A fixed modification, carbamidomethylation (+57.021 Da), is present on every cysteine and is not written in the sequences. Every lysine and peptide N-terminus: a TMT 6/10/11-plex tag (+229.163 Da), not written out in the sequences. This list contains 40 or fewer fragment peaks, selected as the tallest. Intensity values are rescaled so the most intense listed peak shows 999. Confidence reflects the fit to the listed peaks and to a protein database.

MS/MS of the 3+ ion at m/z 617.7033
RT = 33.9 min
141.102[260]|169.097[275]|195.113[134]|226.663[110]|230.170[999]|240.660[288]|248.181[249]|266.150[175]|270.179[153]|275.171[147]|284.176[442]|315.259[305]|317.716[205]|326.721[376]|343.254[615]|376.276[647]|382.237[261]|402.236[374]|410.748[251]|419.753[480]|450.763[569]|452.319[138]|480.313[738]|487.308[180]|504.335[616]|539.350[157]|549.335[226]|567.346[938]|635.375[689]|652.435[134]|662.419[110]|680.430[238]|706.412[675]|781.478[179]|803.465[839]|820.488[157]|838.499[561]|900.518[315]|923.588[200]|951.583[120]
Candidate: IHSITGLPPAMQK
Reliability: almost certain, 99%
Modified residues: only the fixed ones
Molecular formula: C78[13C]8H145N19[15N]2O21S
Calculated mass: 1850.0854 Da
Precursor error: +1.5 ppm
Share of listed intensity explained: 92%
From protein: Ubiquitin domain-containing protein UBFD1 (Ubfd1, A6I8V8)
Measured neutral mass: 1850.088 Da
Annotation: 141.102 is int PA-CO, 169.097 is int PA, 195.113 is int PP, 230.170 is cleaved tag, 240.660 is b2++, 266.150 is int PPA, 275.171 is b3-H2O++, 284.176 is b3++, 315.259 is a1, 343.254 is b1, 376.276 is y1, 382.237 is b5-H2O++, 402.236 is y5++, 410.748 is b6-H2O++, 419.753 is b6++, 450.763 is y6++, 452.319 is a2, 480.313 is b2, 487.308 is y2-NH3, 504.335 is y2, 539.350 is a3, 549.335 is b3-H2O, 567.346 is b3, 635.375 is y3, 652.435 is a4, 662.419 is b4-H2O, 680.430 is b4, 706.412 is y4, 781.478 is b5, 803.465 is y5, 820.488 is b6-H2O, 838.499 is b6, 900.518 is y6, 923.588 is a7, 951.583 is b7

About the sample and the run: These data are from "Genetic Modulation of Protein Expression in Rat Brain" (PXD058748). The sample was obtained from Rattus norvegicus. Recorded for this sample: material: whole brain. enzyme=trypsin. Measured on Orbitrap Fusion (HCD).